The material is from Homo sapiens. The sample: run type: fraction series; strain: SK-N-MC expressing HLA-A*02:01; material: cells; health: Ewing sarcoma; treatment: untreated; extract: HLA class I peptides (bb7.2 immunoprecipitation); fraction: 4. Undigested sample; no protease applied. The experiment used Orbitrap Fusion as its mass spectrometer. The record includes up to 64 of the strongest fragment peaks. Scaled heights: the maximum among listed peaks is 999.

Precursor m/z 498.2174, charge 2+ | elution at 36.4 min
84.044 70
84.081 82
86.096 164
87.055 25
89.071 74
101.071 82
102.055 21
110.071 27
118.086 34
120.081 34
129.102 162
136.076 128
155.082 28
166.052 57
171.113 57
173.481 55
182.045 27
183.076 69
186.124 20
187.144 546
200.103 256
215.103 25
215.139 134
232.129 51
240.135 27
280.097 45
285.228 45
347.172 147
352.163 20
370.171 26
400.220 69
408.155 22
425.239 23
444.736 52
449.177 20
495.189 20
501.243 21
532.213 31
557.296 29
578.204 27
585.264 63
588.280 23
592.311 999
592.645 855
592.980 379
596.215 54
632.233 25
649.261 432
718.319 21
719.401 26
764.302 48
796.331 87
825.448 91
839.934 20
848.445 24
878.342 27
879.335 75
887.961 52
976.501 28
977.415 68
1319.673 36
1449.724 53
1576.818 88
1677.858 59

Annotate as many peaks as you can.
y_1 (166.052) | y_2 (280.097) | y_3 (408.155) | y_4 (495.189) | y_6 (649.261) | y_7 (796.331) | b_2 (200.103) | b_3 (347.172) | b_5 (501.243) | b_6 (588.280) | y_1-CH4SO (102.055) | y_6-CH4SO (585.264) | y_6-NH3 (632.233) | b_2-NH3 (183.076) | immonium Q-NH3 (84.044) | immonium N (87.055) | immonium Q (101.071) | immonium F (120.081)

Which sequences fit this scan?
  AQFPGSQNM[Oxidation] (prob. 99%)

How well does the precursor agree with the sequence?
Referenced to the computed m/z of 498.2162, the error is +2.4 ppm.

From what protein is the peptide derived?
Mastermind-like protein 1 (MAML1, Q92585), residues 743 to 751.

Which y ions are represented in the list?
y1, y2, y3, y4, y6 and y7.

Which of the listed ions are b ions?
b2, b3, b5 and b6.